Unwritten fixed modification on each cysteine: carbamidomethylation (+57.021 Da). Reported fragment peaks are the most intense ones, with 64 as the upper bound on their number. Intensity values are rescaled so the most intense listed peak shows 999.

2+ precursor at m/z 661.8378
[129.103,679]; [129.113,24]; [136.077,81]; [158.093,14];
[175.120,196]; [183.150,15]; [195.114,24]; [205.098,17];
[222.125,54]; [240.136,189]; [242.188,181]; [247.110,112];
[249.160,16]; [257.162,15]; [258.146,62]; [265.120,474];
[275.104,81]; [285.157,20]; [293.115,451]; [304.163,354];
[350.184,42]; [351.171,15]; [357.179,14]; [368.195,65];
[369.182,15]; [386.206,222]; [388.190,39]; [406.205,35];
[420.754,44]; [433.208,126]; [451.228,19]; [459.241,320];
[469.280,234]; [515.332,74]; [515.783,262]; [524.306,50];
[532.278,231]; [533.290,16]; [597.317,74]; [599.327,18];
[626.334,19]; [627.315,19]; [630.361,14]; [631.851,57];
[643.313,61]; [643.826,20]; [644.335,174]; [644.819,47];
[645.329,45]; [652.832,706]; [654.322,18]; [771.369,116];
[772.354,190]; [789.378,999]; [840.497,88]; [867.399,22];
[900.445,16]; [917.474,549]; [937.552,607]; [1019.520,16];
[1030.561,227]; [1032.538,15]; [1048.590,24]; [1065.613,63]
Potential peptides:
* EYLKQEVEER, probability 99%
Mods: none
Calculated mass: 1321.6514 Da
Error: +7.3 ppm
Backbone bonds with an ion: 8 of 9
Organism: Homo sapiens
Measured neutral mass: 1321.661 Da
Residues whose order the peaks leave open: Q5-E6
What each peak is:
imm R	129.113
imm Y	136.077
y(1)-NH3	158.093
y(1)	175.120
internal LK	242.188
internal KQ	257.162
a(2)	265.120
b(2)-H2O	275.104
b(2)	293.115
y(2)	304.163
internal QEV	357.179
internal KQE-H2O	368.195
internal KQE	386.206
b(3)-H2O	388.190
b(3)	406.205
y(3)	433.208
y(7)++	459.241
y(8)++	515.783
y(4)	532.278
y(9)++	597.317
y(5)-H2O	643.313
b(5)-NH3	645.329
precursor-H2O++	652.832
y(6)-H2O	771.369
y(6)-NH3	772.354
y(6)	789.378
y(7)-NH3	900.445
y(7)	917.474
b(8)	1019.520
y(8)	1030.561

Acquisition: Sample organism: Homo sapiens. Ions fragmented via HCD.